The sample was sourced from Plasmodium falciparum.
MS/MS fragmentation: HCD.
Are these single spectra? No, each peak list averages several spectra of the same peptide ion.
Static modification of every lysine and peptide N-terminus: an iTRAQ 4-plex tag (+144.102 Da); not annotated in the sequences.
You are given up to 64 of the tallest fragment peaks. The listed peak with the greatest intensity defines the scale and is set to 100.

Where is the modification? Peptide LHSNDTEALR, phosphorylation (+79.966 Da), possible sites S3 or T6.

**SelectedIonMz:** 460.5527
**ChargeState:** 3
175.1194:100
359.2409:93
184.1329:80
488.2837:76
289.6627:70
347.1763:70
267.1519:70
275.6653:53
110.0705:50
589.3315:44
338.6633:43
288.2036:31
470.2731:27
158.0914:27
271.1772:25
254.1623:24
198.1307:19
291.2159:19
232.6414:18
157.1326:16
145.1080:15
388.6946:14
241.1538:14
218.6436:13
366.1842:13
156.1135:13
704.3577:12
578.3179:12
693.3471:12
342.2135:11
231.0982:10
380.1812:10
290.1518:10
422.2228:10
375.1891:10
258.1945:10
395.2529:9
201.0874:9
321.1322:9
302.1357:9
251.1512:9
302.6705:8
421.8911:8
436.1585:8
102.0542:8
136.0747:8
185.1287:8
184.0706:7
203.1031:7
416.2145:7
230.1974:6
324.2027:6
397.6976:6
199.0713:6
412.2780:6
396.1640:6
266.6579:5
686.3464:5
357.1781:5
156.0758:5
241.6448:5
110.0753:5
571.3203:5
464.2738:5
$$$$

S3 bears the modification, and the peptide is LHS(+79.97)NDTEALR. Ion(s) b5++ at 396.1640, y5 at 589.3315 and y6 at 704.3577: match for S3, no match for T6.

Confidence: 99%
Peak annotations: 102.0542 (imm. E), 110.0705 (imm. H), 145.1080 (intact tag), 157.1326 (int AL-CO), 158.0914 (y1-NH3), 175.1194 (y1), 185.1287 (int AL), 198.1307 (b2++), 201.0874 (int EA), 203.1031 (int TE-CO), 230.1974 (a1), 231.0982 (int TE), 232.6414 (b3-H3PO4++), 258.1945 (b1), 271.1772 (y2-NH3), 288.2036 (y2), 289.6627 (b4-H3PO4++), 302.1357 (int TEA), 342.2135 (y3-NH3), 347.1763 (b5-H3PO4++), 359.2409 (y3), 395.2529 (b2), 396.1640 (b5++), 397.6976 (b6-H3PO4++), 464.2738 (b3-H3PO4), 470.2731 (y4-H2O), 488.2837 (y4), 571.3203 (y5-H2O), 578.3179 (b4-H3PO4), 589.3315 (y5), 686.3464 (y6-H2O), 693.3471 (b5-H3PO4), 704.3577 (y6)